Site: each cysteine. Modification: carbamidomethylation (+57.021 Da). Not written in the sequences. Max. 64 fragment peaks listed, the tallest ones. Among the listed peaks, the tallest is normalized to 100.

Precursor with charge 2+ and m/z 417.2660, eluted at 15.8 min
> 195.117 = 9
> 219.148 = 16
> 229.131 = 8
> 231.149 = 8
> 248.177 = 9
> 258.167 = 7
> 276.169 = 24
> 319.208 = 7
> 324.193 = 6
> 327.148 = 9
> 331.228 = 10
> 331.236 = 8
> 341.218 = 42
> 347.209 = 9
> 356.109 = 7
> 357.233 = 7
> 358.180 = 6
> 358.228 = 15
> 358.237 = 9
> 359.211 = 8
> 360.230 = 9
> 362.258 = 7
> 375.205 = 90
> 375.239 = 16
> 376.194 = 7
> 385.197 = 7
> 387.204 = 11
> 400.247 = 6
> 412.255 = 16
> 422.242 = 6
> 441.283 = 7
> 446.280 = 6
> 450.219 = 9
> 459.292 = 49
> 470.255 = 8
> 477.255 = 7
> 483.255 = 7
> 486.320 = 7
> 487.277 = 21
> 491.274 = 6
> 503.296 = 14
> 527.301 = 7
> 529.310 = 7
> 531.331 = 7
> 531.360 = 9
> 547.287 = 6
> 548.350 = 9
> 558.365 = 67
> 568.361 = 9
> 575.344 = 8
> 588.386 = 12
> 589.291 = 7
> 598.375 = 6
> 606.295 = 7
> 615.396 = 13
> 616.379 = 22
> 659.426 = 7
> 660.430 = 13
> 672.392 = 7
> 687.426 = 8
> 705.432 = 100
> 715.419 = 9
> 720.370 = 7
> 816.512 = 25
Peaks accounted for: 331.236 = y3 +LAK, 459.292 = y4 +Q, 558.365 = y5 +V, 705.432 = y6 +F, 276.169 = b2 +KF, 375.239 = b3 +V, 503.296 = b4 +Q, 616.379 = b5 +L, 687.426 = b6 +A, 441.283 = y4-18, 357.233 = b3-18, 598.375 = b5-18, 248.177 = a2, 588.386 = a5, 659.426 = a6, 341.218 = internal VQL, 375.205 = internal FVQ, 412.255 = internal VQLA
Possible peptides:
* KFVQLAK (prob. 99%)
PTMs: none
Theoretical neutral mass: 832.5171 Da
Intensity explained: 55%
Cleavages seen: 6 of 6
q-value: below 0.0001
Precursor neutral mass: 832.517 Da
Residues whose order the peaks leave open: none

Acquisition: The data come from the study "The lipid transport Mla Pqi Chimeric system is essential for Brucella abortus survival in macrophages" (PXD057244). Biological source: Brucella abortus. Experimental condition: material: cell lysate; extract: Strep-tag affinity pull-down of MpcA (MagStrep XT beads). Peptides were generated by digestion with trypsin. Measurements were performed with timsTOF Pro as the instrument.